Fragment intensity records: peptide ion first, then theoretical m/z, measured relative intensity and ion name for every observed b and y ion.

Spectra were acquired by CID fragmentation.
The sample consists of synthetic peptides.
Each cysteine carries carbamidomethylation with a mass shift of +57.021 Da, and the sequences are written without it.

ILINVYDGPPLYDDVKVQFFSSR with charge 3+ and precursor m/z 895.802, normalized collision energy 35
262.1510 1 y2+
340.2595 1 b3+
349.1830 1 y3+
386.1928 1 y6++
454.3024 2 b4+
496.2514 1 y4+
499.7745 1 y8++
549.3087 2 y9++
553.3708 9 b5+
606.8222 1 y10++
643.3198 2 y5+
664.3357 2 y11++
716.4341 3 b6+
745.8674 2 y12++
771.3784 3 y6+
802.4094 1 y13++
831.4611 7 b7+
850.9358 4 y14++
870.4468 4 y7+
888.4825 1 b8+
899.4622 2 y15++
908.4800 1 b16++
927.9729 46 y16++
958.0142 1 b17++
985.4863 32 y17++
985.5353 32 b9+
998.5418 2 y8+
1022.0435 1 b18++
1067.0181 100 y18++
1082.5880 1 b10+
1095.5778 1 b19++
1097.6102 3 y9+
1116.5522 14 y19++
1169.1119 1 b20++
1173.5737 32 y20++
1195.6721 1 b11+
1212.6279 1 b21++
1212.6372 1 y10+
1230.1157 11 y21++
1256.1439 1 b22++
1327.6641 1 y11+
1358.7355 1 b12+
1473.7625 1 b13+
1490.7274 1 y12+
1588.7893 1 b14+
1603.8115 1 y13+
1687.8578 1 b15+
1700.8643 1 y14+
1797.9170 1 y15+
1854.9385 1 y16+

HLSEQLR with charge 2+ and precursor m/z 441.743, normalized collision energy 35
175.1190 13 y1+
234.1161 3 b4++
251.1503 52 b2+
273.1557 1 y4++
288.2030 1 y2+
298.1454 1 b5++
338.1823 2 b3+
373.2138 7 y6++
416.2616 9 y3+
467.2249 3 b4+
545.3042 15 y4+
595.2834 3 b5+
632.3362 100 y5+
708.3675 10 b6+
745.4203 48 y6+

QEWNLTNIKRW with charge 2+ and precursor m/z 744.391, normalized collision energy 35
205.0972 1 y1+
258.1085 4 b2+
361.1983 37 y2+
409.2376 3 y6++
444.1878 9 b3+
465.7796 4 y7++
489.2932 34 y3+
522.8011 55 y8++
558.2307 5 b4+
564.2958 3 b9++
602.3773 17 y4+
615.8408 99 y9++
642.3464 32 b10++
671.3148 18 b5+
680.3621 12 y10++
716.4202 69 y5+
772.3624 4 b6+
817.4679 70 y6+
886.4053 3 b7+
930.5519 26 y7+
999.4894 7 b8+
1044.5948 100 y8+
1127.5844 4 b9+
1230.6742 26 y9+
1283.6855 5 b10+
1359.7168 1 y10+

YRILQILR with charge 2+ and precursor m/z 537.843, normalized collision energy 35
175.1190 30 y1+
265.1765 1 y4++
273.6736 1 b4++
288.2030 7 y2+
320.1717 25 b2+
337.7029 5 b5++
378.2605 1 y6++
394.2449 4 b6++
401.2871 14 y3+
433.2558 5 b3+
450.7869 3 b7++
456.3111 10 y7++
529.3456 83 y4+
546.3398 7 b4+
642.4297 52 y5+
674.3984 31 b5+
755.5138 100 y6+
787.4825 49 b6+
900.5665 74 b7+
911.6149 1 y7+

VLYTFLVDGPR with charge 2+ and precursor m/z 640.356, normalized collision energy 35
213.1598 20 b2+
272.1479 12 y5++
272.1717 12 y2+
329.1932 66 y3+
376.2231 13 b3+
402.2242 1 y7++
444.2201 64 y4+
452.7480 1 y8++
477.2708 20 b4+
534.2797 65 y9++
543.2885 70 y5+
590.8217 6 y10++
624.3392 35 b5+
656.3726 81 y6+
737.4232 42 b6+
803.4410 63 y7+
836.4916 36 b7+
904.4887 60 y8+
951.5186 39 b8+
1008.5400 11 b9+
1067.5520 100 y9+
1105.5928 1 b10+
1180.6361 2 y10+

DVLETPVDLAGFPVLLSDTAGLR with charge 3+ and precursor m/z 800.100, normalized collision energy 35
259.1583 1 y5++
288.2030 1 y2+
328.1867 6 b3+
345.2245 4 y3+
360.1878 1 y7++
416.2616 1 y4+
457.2293 10 b4+
473.2718 3 y9++
517.3093 2 y5+
522.8060 1 y10++
558.2770 17 b5+
571.3324 16 y11++
632.3362 5 y6+
644.8666 5 y12++
655.3297 4 b6+
673.3774 5 y13++
708.8959 5 y14++
719.3682 11 y7+
754.3981 2 b7+
765.4379 8 y15++
832.4523 15 y8+
869.4251 2 b8+
872.4856 3 y17++
921.0120 100 y18++
945.5364 9 y9+
971.5358 75 y19++
982.5092 4 b9+
1036.0571 47 y20++
1044.6047 4 y10+
1053.5463 4 b10+
1092.5991 37 y21++
1110.5677 3 b11+
1141.6576 14 y11+
1257.6361 7 b12+
1288.7260 1 y12+
1345.7474 1 y13+
1354.6890 1 b13+
1416.7845 1 y14+
1453.7573 1 b14+
1566.8414 1 b15+

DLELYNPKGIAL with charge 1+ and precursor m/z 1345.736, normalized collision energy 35
471.2449 3 b4+
501.3395 2 y5+
598.3923 37 y6+
634.3083 5 b5+
712.4352 11 y7+
748.3512 8 b6+
845.4039 1 b7+
875.4985 5 y8+
973.4989 2 b8+
988.5826 10 y9+
1030.5204 24 b9+
1117.6252 5 y10+
1143.6045 100 b10+
1214.6416 30 b11+
1230.7092 18 y11+